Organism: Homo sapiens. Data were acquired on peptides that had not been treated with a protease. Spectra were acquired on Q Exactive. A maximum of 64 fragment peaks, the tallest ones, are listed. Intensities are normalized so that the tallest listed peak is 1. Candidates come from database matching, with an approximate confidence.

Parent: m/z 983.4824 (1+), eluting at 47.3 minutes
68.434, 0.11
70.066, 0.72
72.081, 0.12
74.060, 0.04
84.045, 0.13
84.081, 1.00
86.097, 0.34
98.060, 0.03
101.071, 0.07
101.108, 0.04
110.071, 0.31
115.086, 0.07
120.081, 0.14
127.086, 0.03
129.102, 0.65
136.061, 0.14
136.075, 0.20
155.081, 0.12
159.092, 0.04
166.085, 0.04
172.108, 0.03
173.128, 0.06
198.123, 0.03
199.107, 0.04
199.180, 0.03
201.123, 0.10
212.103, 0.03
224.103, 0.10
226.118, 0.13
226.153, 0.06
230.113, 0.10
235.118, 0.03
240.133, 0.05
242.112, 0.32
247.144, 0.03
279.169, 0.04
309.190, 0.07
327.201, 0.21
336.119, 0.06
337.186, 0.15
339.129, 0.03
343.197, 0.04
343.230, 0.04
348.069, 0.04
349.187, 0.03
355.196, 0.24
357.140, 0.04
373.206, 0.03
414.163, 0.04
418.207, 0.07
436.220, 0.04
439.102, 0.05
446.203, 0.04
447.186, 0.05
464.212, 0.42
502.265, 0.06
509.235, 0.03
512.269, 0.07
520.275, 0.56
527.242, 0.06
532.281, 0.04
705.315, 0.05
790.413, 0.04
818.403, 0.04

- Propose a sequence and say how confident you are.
    KYGDPGSLF 0.99

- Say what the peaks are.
  imm. K-NH3: 84.081
imm. P: 70.066
y5: 520.275
b4: 464.212
imm. L/I: 86.097
PGS internal: 242.112
PGSL internal: 355.196
imm. Y: 136.075
imm. F: 120.081
PGS-H2O internal: 224.103
y5-H2O: 502.265
YGD internal: 336.119
b7: 705.315
b4-NH3: 447.186
y1: 166.085
a4: 436.220
a1: 101.108
b8: 818.403
y2: 279.169
DPGS internal: 357.140
b4-H2O: 446.203
b3: 349.187